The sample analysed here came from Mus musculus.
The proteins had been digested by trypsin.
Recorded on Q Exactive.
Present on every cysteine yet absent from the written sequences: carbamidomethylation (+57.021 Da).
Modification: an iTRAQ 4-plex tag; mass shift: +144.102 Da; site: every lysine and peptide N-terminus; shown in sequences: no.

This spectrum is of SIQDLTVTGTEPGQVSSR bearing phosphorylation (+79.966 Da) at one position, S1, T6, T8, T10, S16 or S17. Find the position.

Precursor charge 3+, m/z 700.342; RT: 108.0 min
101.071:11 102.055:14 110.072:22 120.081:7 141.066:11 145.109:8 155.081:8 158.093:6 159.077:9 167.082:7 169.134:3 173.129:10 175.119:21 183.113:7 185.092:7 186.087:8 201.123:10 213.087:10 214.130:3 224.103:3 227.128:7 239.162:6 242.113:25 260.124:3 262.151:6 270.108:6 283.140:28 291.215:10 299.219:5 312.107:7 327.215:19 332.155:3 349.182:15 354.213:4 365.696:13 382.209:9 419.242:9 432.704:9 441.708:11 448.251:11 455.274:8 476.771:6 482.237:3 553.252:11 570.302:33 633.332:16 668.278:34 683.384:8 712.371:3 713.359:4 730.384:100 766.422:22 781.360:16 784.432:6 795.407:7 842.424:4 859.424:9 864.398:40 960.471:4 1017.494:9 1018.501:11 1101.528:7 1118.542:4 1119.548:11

S(+79.97)IQDLTVTGTEPGQVSSR, modified at S1. b3 at 553.252, b4 at 668.278 and b5 at 781.360: consistent with S1, not with T6. The site that agrees with b3 at 553.252, b4 at 668.278 and b5 at 781.360 is S1 and not T8. Take b3 at 553.252, b4 at 668.278 and b5 at 781.360: this evidence fits S1 and not T10.

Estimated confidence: very strong
Assignments:
101.071 → imm(Q)
102.055 → imm(E)
141.066 → int. TG-H2O
145.109 → whole tag
155.081 → int. PG
158.093 → y1-NH3
159.077 → int. TG
173.129 → int. TV-CO
175.119 → y1
183.113 → int. TV-H2O
186.087 → int. GQ
201.123 → int. TV
242.113 → int. TGT-H2O
260.124 → int. TGT
262.151 → y2
283.140 → int. PGQ
312.107 → b1
327.215 → b2-H3PO4
332.155 → y3-NH3
349.182 → y3
365.696 → y7^2+
382.209 → int. PGQV
448.251 → y4
455.274 → b3-H3PO4
553.252 → b3
570.302 → b4-H3PO4
633.332 → y6
668.278 → b4
683.384 → b5-H3PO4
712.371 → y7-H2O
713.359 → y7-NH3
730.384 → y7
781.360 → b5
784.432 → b6-H3PO4
859.424 → y8
864.398 → b6-H2O
960.471 → y9
1017.494 → y10
1018.501 → y10 isotope
1118.542 → y11